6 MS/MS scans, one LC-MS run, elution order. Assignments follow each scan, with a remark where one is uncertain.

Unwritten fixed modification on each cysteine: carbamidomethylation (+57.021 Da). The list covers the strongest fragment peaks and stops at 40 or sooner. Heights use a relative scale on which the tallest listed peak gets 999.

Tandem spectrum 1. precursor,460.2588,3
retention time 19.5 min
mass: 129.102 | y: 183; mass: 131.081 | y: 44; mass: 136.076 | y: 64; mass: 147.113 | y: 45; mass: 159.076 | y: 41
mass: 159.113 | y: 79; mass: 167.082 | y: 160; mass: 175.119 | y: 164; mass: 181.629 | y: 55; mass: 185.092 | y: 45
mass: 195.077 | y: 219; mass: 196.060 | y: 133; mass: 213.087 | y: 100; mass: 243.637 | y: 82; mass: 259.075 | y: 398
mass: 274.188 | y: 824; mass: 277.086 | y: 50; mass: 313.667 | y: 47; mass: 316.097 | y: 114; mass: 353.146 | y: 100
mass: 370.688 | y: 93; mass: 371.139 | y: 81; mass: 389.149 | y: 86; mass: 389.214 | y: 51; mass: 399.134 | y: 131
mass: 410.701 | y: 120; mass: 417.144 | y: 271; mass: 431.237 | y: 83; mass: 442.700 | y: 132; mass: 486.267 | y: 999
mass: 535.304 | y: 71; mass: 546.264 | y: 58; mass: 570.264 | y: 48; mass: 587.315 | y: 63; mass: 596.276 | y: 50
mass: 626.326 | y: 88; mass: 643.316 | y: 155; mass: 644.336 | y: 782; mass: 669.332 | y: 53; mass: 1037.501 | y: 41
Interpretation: HQQIPLHSPPPK
How sure: low
Annotated peaks:
mass: 129.102 | y: 183 | id: y1-H2O; mass: 131.081 | y: 44 | id: unassigned; mass: 136.076 | y: 64 | id: unassigned; mass: 147.113 | y: 45 | id: y1; mass: 159.076 | y: 41 | id: unassigned
mass: 159.113 | y: 79 | id: unassigned; mass: 167.082 | y: 160 | id: unassigned; mass: 175.119 | y: 164 | id: unassigned; mass: 181.629 | y: 55 | id: unassigned; mass: 185.092 | y: 45 | id: unassigned
mass: 195.077 | y: 219 | id: unassigned; mass: 196.060 | y: 133 | id: unassigned; mass: 213.087 | y: 100 | id: unassigned; mass: 243.637 | y: 82 | id: unassigned; mass: 259.075 | y: 398 | id: unassigned
mass: 274.188 | y: 824 | id: unassigned; mass: 277.086 | y: 50 | id: unassigned; mass: 313.667 | y: 47 | id: unassigned; mass: 316.097 | y: 114 | id: unassigned; mass: 353.146 | y: 100 | id: unassigned
mass: 370.688 | y: 93 | id: unassigned; mass: 371.139 | y: 81 | id: unassigned; mass: 389.149 | y: 86 | id: unassigned; mass: 389.214 | y: 51 | id: unassigned; mass: 399.134 | y: 131 | id: unassigned
mass: 410.701 | y: 120 | id: unassigned; mass: 417.144 | y: 271 | id: unassigned; mass: 431.237 | y: 83 | id: unassigned; mass: 442.700 | y: 132 | id: unassigned; mass: 486.267 | y: 999 | id: unassigned
mass: 535.304 | y: 71 | id: unassigned; mass: 546.264 | y: 58 | id: unassigned; mass: 570.264 | y: 48 | id: unassigned; mass: 587.315 | y: 63 | id: unassigned; mass: 596.276 | y: 50 | id: unassigned
mass: 626.326 | y: 88 | id: unassigned; mass: 643.316 | y: 155 | id: unassigned; mass: 644.336 | y: 782 | id: unassigned; mass: 669.332 | y: 53 | id: unassigned; mass: 1037.501 | y: 41 | id: unassigned
Probably mixed in: EM[+15.9949]GTPDVR (2+), giving 175.12 [y1] | 274.19 [y2] | 277.09 [b2] | 389.21 [y3] | 486.27 [y4] | 587.32 [y5] | 644.34 [y6]

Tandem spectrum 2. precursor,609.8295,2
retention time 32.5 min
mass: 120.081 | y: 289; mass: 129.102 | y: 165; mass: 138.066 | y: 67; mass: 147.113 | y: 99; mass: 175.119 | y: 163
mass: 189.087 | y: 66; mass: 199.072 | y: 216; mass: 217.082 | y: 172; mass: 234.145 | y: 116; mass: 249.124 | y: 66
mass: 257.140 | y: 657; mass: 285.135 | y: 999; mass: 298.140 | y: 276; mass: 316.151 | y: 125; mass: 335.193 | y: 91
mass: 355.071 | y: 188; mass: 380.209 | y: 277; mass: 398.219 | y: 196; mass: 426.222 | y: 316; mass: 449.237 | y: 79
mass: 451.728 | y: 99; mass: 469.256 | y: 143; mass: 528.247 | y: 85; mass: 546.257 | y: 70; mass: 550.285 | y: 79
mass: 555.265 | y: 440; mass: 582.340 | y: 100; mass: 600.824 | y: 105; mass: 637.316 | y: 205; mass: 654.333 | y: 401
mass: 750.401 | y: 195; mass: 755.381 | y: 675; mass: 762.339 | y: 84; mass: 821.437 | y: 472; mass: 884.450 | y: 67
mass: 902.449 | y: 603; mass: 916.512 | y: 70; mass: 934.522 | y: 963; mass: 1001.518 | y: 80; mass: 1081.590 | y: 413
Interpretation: HFIALSTNTSK
How sure: very high
Mods: none; Precursor error: +3.3 ppm; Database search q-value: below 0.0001
Annotated peaks:
mass: 120.081 | y: 289 | id: Imm-F; mass: 129.102 | y: 165 | id: y1-H2O; mass: 138.066 | y: 67 | id: unassigned; mass: 147.113 | y: 99 | id: y1; mass: 175.119 | y: 163 | id: unassigned
mass: 189.087 | y: 66 | id: int. ST; mass: 199.072 | y: 216 | id: unassigned; mass: 217.082 | y: 172 | id: unassigned; mass: 234.145 | y: 116 | id: y2; mass: 249.124 | y: 66 | id: unassigned
mass: 257.140 | y: 657 | id: a2; mass: 285.135 | y: 999 | id: b2; mass: 298.140 | y: 276 | id: unassigned; mass: 316.151 | y: 125 | id: unassigned; mass: 335.193 | y: 91 | id: y3
mass: 355.071 | y: 188 | id: unassigned; mass: 380.209 | y: 277 | id: b3-H2O; mass: 398.219 | y: 196 | id: b3; mass: 426.222 | y: 316 | id: unassigned; mass: 449.237 | y: 79 | id: y4
mass: 451.728 | y: 99 | id: unassigned; mass: 469.256 | y: 143 | id: b4; mass: 528.247 | y: 85 | id: unassigned; mass: 546.257 | y: 70 | id: unassigned; mass: 550.285 | y: 79 | id: y5
mass: 555.265 | y: 440 | id: unassigned; mass: 582.340 | y: 100 | id: b5; mass: 600.824 | y: 105 | id: prec-H2O++; mass: 637.316 | y: 205 | id: y6; mass: 654.333 | y: 401 | id: unassigned
mass: 750.401 | y: 195 | id: y7; mass: 755.381 | y: 675 | id: unassigned; mass: 762.339 | y: 84 | id: unassigned; mass: 821.437 | y: 472 | id: y8; mass: 884.450 | y: 67 | id: unassigned
mass: 902.449 | y: 603 | id: unassigned; mass: 916.512 | y: 70 | id: y9-H2O; mass: 934.522 | y: 963 | id: y9; mass: 1001.518 | y: 80 | id: unassigned; mass: 1081.590 | y: 413 | id: y10
Probably mixed in: ESVFTVEGGHR (2+), giving 175.12 [y1] | 217.08 [b2] | 316.15 [b3] | 426.22 [y4] | 555.27 [y5] | 654.33 [y6] | 755.38 [y7] | 902.45 [y8] | 1001.52 [y9]

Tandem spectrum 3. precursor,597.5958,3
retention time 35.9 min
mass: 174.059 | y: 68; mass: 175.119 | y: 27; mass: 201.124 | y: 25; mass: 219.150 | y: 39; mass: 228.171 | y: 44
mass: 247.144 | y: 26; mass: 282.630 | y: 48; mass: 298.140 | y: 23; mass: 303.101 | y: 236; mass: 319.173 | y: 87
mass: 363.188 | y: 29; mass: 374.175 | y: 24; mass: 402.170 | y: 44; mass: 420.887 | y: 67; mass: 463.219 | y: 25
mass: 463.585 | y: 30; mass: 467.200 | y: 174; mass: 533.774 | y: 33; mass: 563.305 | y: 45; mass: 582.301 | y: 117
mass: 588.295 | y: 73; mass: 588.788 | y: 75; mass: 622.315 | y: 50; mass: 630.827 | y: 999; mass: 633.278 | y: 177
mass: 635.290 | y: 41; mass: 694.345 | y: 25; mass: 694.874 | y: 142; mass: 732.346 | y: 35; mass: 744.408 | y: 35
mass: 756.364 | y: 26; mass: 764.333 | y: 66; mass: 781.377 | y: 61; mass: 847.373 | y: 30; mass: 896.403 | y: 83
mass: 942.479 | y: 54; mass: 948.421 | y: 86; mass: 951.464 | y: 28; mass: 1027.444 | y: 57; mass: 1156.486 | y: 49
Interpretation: HSNQPAEMDSMSLSEK
How sure: very high
Mods: none; Precursor error: +2.5 ppm; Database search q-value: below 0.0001
Annotated peaks:
mass: 174.059 | y: 68 | id: unassigned; mass: 175.119 | y: 27 | id: unassigned; mass: 201.124 | y: 25 | id: unassigned; mass: 219.150 | y: 39 | id: unassigned; mass: 228.171 | y: 44 | id: unassigned
mass: 247.144 | y: 26 | id: unassigned; mass: 282.630 | y: 48 | id: b5++; mass: 298.140 | y: 23 | id: unassigned; mass: 303.101 | y: 236 | id: unassigned; mass: 319.173 | y: 87 | id: unassigned
mass: 363.188 | y: 29 | id: y3; mass: 374.175 | y: 24 | id: unassigned; mass: 402.170 | y: 44 | id: unassigned; mass: 420.887 | y: 67 | id: unassigned; mass: 463.219 | y: 25 | id: unassigned
mass: 463.585 | y: 30 | id: unassigned; mass: 467.200 | y: 174 | id: b4; mass: 533.774 | y: 33 | id: unassigned; mass: 563.305 | y: 45 | id: y5; mass: 582.301 | y: 117 | id: unassigned
mass: 588.295 | y: 73 | id: unassigned; mass: 588.788 | y: 75 | id: unassigned; mass: 622.315 | y: 50 | id: unassigned; mass: 630.827 | y: 999 | id: unassigned; mass: 633.278 | y: 177 | id: unassigned
mass: 635.290 | y: 41 | id: b6; mass: 694.345 | y: 25 | id: y6; mass: 694.874 | y: 142 | id: unassigned; mass: 732.346 | y: 35 | id: unassigned; mass: 744.408 | y: 35 | id: unassigned
mass: 756.364 | y: 26 | id: unassigned; mass: 764.333 | y: 66 | id: b7; mass: 781.377 | y: 61 | id: y7; mass: 847.373 | y: 30 | id: unassigned; mass: 896.403 | y: 83 | id: y8
mass: 942.479 | y: 54 | id: unassigned; mass: 948.421 | y: 86 | id: unassigned; mass: 951.464 | y: 28 | id: unassigned; mass: 1027.444 | y: 57 | id: y9; mass: 1156.486 | y: 49 | id: y10

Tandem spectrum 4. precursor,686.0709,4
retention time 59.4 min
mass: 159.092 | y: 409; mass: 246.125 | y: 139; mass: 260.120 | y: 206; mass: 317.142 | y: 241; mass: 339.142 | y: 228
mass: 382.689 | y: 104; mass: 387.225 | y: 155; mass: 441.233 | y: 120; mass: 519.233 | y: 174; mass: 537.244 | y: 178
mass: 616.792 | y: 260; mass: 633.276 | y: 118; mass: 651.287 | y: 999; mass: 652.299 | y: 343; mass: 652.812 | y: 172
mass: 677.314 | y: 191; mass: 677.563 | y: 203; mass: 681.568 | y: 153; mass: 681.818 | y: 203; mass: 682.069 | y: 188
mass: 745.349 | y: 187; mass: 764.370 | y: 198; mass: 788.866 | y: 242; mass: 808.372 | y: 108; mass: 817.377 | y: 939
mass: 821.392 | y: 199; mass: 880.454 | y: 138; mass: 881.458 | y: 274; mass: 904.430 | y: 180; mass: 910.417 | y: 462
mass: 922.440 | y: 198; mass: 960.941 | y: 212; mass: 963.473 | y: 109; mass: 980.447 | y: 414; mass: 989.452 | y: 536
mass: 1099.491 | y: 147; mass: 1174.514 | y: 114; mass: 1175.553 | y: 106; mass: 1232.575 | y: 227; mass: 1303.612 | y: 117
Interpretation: HGGSPTNLGTWGSWAGPDHDKFSAMK
How sure: very high
Mods: none; Precursor error: +3.4 ppm; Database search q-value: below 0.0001
Annotated peaks:
mass: 159.092 | y: 409 | id: Imm-W; mass: 246.125 | y: 139 | id: unassigned; mass: 260.120 | y: 206 | id: b6-H2O++; mass: 317.142 | y: 241 | id: b7-H2O++; mass: 339.142 | y: 228 | id: b4
mass: 382.689 | y: 104 | id: b8++; mass: 387.225 | y: 155 | id: unassigned; mass: 441.233 | y: 120 | id: unassigned; mass: 519.233 | y: 174 | id: b6-H2O; mass: 537.244 | y: 178 | id: b6
mass: 616.792 | y: 260 | id: y11++; mass: 633.276 | y: 118 | id: b7-H2O; mass: 651.287 | y: 999 | id: b7; mass: 652.299 | y: 343 | id: unassigned; mass: 652.812 | y: 172 | id: unassigned
mass: 677.314 | y: 191 | id: unassigned; mass: 677.563 | y: 203 | id: unassigned; mass: 681.568 | y: 153 | id: prec-H2O++++; mass: 681.818 | y: 203 | id: prec-NH3++++; mass: 682.069 | y: 188 | id: prec-NH3++++ iso1
mass: 745.349 | y: 187 | id: y13++; mass: 764.370 | y: 198 | id: b8; mass: 788.866 | y: 242 | id: y14++; mass: 808.372 | y: 108 | id: y15-H2O++; mass: 817.377 | y: 939 | id: y15++
mass: 821.392 | y: 199 | id: b9; mass: 880.454 | y: 138 | id: unassigned; mass: 881.458 | y: 274 | id: unassigned; mass: 904.430 | y: 180 | id: b10-H2O; mass: 910.417 | y: 462 | id: y16++
mass: 922.440 | y: 198 | id: b10; mass: 960.941 | y: 212 | id: y17++; mass: 963.473 | y: 109 | id: y8; mass: 980.447 | y: 414 | id: y18-H2O++; mass: 989.452 | y: 536 | id: y18++
mass: 1099.491 | y: 147 | id: unassigned; mass: 1174.514 | y: 114 | id: unassigned; mass: 1175.553 | y: 106 | id: y10; mass: 1232.575 | y: 227 | id: y11; mass: 1303.612 | y: 117 | id: y12

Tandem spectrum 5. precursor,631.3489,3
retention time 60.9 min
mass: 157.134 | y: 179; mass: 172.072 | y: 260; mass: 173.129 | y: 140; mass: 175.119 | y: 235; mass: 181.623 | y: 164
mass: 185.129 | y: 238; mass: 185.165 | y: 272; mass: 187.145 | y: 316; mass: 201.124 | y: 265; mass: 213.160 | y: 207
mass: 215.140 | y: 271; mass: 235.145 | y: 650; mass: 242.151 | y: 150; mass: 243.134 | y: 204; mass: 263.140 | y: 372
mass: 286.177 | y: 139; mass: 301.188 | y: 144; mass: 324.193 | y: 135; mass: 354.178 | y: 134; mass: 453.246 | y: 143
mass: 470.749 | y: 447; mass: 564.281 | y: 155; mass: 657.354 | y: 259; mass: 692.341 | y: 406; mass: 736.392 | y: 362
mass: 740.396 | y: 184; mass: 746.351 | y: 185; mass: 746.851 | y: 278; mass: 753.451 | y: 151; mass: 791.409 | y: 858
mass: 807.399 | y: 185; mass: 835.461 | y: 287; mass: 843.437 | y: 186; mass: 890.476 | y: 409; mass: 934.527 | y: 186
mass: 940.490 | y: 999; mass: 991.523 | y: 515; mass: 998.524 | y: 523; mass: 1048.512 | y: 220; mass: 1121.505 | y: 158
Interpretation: VLKPTVDAQPWLQDGPK
How sure: high
Mods: none; Precursor error: +2.4 ppm; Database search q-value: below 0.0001
Annotated peaks:
mass: 157.134 | y: 179 | id: unassigned; mass: 172.072 | y: 260 | id: unassigned; mass: 173.129 | y: 140 | id: unassigned; mass: 175.119 | y: 235 | id: unassigned; mass: 181.623 | y: 164 | id: unassigned
mass: 185.129 | y: 238 | id: unassigned; mass: 185.165 | y: 272 | id: a2; mass: 187.145 | y: 316 | id: unassigned; mass: 201.124 | y: 265 | id: unassigned; mass: 213.160 | y: 207 | id: b2
mass: 215.140 | y: 271 | id: unassigned; mass: 235.145 | y: 650 | id: unassigned; mass: 242.151 | y: 150 | id: unassigned; mass: 243.134 | y: 204 | id: unassigned; mass: 263.140 | y: 372 | id: unassigned
mass: 286.177 | y: 139 | id: unassigned; mass: 301.188 | y: 144 | id: y3; mass: 324.193 | y: 135 | id: unassigned; mass: 354.178 | y: 134 | id: unassigned; mass: 453.246 | y: 143 | id: unassigned
mass: 470.749 | y: 447 | id: y8++; mass: 564.281 | y: 155 | id: unassigned; mass: 657.354 | y: 259 | id: y6; mass: 692.341 | y: 406 | id: unassigned; mass: 736.392 | y: 362 | id: unassigned
mass: 740.396 | y: 184 | id: unassigned; mass: 746.351 | y: 185 | id: unassigned; mass: 746.851 | y: 278 | id: unassigned; mass: 753.451 | y: 151 | id: b7; mass: 791.409 | y: 858 | id: unassigned
mass: 807.399 | y: 185 | id: unassigned; mass: 835.461 | y: 287 | id: unassigned; mass: 843.437 | y: 186 | id: y7; mass: 890.476 | y: 409 | id: unassigned; mass: 934.527 | y: 186 | id: unassigned
mass: 940.490 | y: 999 | id: y8; mass: 991.523 | y: 515 | id: unassigned; mass: 998.524 | y: 523 | id: unassigned; mass: 1048.512 | y: 220 | id: unassigned; mass: 1121.505 | y: 158 | id: unassigned
Probably mixed in: GNVTVVMESIGR (2+), giving 172.07 [b2] | 175.12 [y1] | 692.34 [y6] | 791.41 [y7] | 890.48 [y8] | 991.52 [y9]

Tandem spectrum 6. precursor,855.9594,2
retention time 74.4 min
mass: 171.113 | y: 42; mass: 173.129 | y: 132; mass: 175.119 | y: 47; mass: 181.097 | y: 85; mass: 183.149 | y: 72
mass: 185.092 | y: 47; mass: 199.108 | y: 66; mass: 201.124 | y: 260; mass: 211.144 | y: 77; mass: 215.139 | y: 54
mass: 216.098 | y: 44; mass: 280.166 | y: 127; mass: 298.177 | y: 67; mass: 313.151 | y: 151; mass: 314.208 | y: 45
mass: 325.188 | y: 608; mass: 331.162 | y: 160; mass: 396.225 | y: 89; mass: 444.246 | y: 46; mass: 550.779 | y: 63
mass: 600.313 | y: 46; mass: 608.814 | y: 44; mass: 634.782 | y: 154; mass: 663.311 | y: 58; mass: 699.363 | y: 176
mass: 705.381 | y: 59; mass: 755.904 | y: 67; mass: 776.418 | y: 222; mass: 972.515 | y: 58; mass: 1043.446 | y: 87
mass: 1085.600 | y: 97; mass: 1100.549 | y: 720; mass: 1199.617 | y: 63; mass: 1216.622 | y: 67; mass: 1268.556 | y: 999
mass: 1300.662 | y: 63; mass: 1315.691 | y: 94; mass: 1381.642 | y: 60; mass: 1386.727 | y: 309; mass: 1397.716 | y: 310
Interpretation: TVLPTVPELQEEEVK
How sure: high
Mods: none; Precursor error: -2.6 ppm; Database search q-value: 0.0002
Annotated peaks:
mass: 171.113 | y: 42 | id: unassigned; mass: 173.129 | y: 132 | id: a2; mass: 175.119 | y: 47 | id: unassigned; mass: 181.097 | y: 85 | id: unassigned; mass: 183.149 | y: 72 | id: unassigned
mass: 185.092 | y: 47 | id: unassigned; mass: 199.108 | y: 66 | id: unassigned; mass: 201.124 | y: 260 | id: b2; mass: 211.144 | y: 77 | id: unassigned; mass: 215.139 | y: 54 | id: unassigned
mass: 216.098 | y: 44 | id: unassigned; mass: 280.166 | y: 127 | id: int. PTV-H2O; mass: 298.177 | y: 67 | id: int. PTV; mass: 313.151 | y: 151 | id: unassigned; mass: 314.208 | y: 45 | id: b3
mass: 325.188 | y: 608 | id: unassigned; mass: 331.162 | y: 160 | id: unassigned; mass: 396.225 | y: 89 | id: unassigned; mass: 444.246 | y: 46 | id: unassigned; mass: 550.779 | y: 63 | id: y9++
mass: 600.313 | y: 46 | id: y10++; mass: 608.814 | y: 44 | id: unassigned; mass: 634.782 | y: 154 | id: unassigned; mass: 663.311 | y: 58 | id: unassigned; mass: 699.363 | y: 176 | id: y12++
mass: 705.381 | y: 59 | id: unassigned; mass: 755.904 | y: 67 | id: y13++; mass: 776.418 | y: 222 | id: unassigned; mass: 972.515 | y: 58 | id: unassigned; mass: 1043.446 | y: 87 | id: unassigned
mass: 1085.600 | y: 97 | id: unassigned; mass: 1100.549 | y: 720 | id: y9; mass: 1199.617 | y: 63 | id: y10; mass: 1216.622 | y: 67 | id: unassigned; mass: 1268.556 | y: 999 | id: unassigned
mass: 1300.662 | y: 63 | id: y11; mass: 1315.691 | y: 94 | id: unassigned; mass: 1381.642 | y: 60 | id: unassigned; mass: 1386.727 | y: 309 | id: unassigned; mass: 1397.716 | y: 310 | id: y12
Probably mixed in: TTQIPQWCVEYMR (2+), giving 175.12 [y1] | 331.16 [b3] | 444.25 [b4] | 1043.45 [y7] | 1268.56 [y9] | 1381.64 [y10]

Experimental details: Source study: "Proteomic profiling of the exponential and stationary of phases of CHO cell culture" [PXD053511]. Taxonomy: Cricetulus griseus. Experimental condition: strain: CHO-K1GS (non-antibody producing); material: cell pellet; medium: CD FortiCHO with 4 mM L-glutamine; treatment: cycloheximide before harvest; dose: 100 µg/ml for 5 min; time: 96 h (exponential phase). Enzyme used for proteolysis: trypsin. Fragmentation was carried out by HCD, with Orbitrap Eclipse as the instrument.